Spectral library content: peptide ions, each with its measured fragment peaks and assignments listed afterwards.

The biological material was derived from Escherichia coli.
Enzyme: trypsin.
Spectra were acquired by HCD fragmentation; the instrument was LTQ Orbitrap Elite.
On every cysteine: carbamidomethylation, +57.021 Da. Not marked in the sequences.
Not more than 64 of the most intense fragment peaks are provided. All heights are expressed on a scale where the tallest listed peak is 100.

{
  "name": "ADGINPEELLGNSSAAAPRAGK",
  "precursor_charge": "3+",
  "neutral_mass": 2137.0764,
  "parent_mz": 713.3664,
  "productMz": [141.066, 143.118, 159.077, 171.113, 187.072, 212.103, 227.103, 228.134, 239.065, 240.133, 244.093, 285.156, 286.137, 311.171, 313.112, 329.182, 335.700, 356.145, 357.180, 358.134, 371.219, 426.199, 441.225, 445.120, 453.153, 454.181, 458.245, 469.230, 470.182, 471.208, 528.310, 543.237, 543.769, 554.301, 556.611, 556.946, 582.293, 583.268, 584.252, 599.341, 600.324, 656.844, 670.369, 670.486, 696.324, 721.358, 741.398, 741.530, 785.872, 825.877, 826.304, 828.417, 828.577, 834.387, 834.547, 882.894, 891.396, 891.575, 915.436, 1029.455, 1086.469, 1086.707, 1199.526, 1199.808],
  "relInt": [15, 30, 14, 12, 21, 10, 18, 10, 8, 7, 84, 15, 10, 62, 7, 60, 9, 42, 20, 12, 9, 16, 8, 23, 8, 9, 10, 39, 15, 18, 66, 9, 12, 9, 7, 9, 15, 20, 7, 40, 15, 9, 54, 9, 8, 12, 34, 7, 12, 20, 7, 30, 10, 100, 29, 12, 44, 13, 23, 11, 55, 28, 19, 13],
  "ann": ["", "", "a(2)", "", "b(2)", "", "", "", "", "AAP internal", "b(3)", "GIN internal", "DGI internal", "AAAP internal", "", "a(4)", "y(7)++", "PEE internal", "b(4)", "", "y(8)++", "", "", "", "", "b(5)-NH3", "y(10)++", "", "NPEE internal", "b(5)", "y(5)", "", "y(12)++", "", "", "", "", "", "", "y(6)", "y(13)++", "y(14)++", "y(7)", "", "", "y(15)++", "y(8)", "", "y(16)++", "", "", "", "", "", "", "", "", "", "", "", "", "", "", ""]
}
Confidence: confident